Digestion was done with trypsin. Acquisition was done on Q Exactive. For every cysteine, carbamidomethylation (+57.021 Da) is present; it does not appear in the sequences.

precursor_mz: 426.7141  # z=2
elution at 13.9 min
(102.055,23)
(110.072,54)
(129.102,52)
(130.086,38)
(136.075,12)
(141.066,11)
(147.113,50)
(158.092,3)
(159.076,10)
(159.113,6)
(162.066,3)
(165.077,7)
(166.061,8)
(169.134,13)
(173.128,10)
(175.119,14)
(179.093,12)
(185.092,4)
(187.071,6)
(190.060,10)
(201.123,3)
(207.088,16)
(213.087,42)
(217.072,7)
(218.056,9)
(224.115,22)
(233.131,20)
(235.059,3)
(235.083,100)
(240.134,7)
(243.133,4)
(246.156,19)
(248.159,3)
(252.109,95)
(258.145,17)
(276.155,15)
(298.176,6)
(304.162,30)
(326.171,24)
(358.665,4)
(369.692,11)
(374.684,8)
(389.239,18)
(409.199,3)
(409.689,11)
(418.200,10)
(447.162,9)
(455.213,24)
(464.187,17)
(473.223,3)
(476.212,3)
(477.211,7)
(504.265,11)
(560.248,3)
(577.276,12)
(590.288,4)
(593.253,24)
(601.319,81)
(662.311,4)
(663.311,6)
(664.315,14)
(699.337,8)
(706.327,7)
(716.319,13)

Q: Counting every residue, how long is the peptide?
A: The peptide is 7 residues long.

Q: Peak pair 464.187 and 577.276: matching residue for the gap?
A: Measured gap 113.089 versus residue mass 113.084: a match to leucine or isoleucine (L/I).

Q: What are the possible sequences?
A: NHPDIEK
Confidence: confident

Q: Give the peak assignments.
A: y1 = 147.11, y2 = 276.16, y3 = 389.24, y4 = 504.27, y5 = 601.32, y6^2 = 369.69, b2 = 252.11, b4 = 464.19, b5 = 577.28, y1-H2O = 129.10, y1-NH3 = 130.09, y2-H2O = 258.15, b2-NH3 = 235.08, b4-NH3 = 447.16, b5-NH3 = 560.25, a2 = 224.12, parent-NH3^2 = 418.20, internal PD-CO = 185.09, internal PD = 213.09, internal IE = 243.13, internal PDI = 326.17, internal PDIE = 455.21, imm E = 102.06, imm H = 110.07

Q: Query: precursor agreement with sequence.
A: Calculated m/z: 426.7141; error: -0.1 ppm.

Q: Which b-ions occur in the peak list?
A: b2, b4 and b5.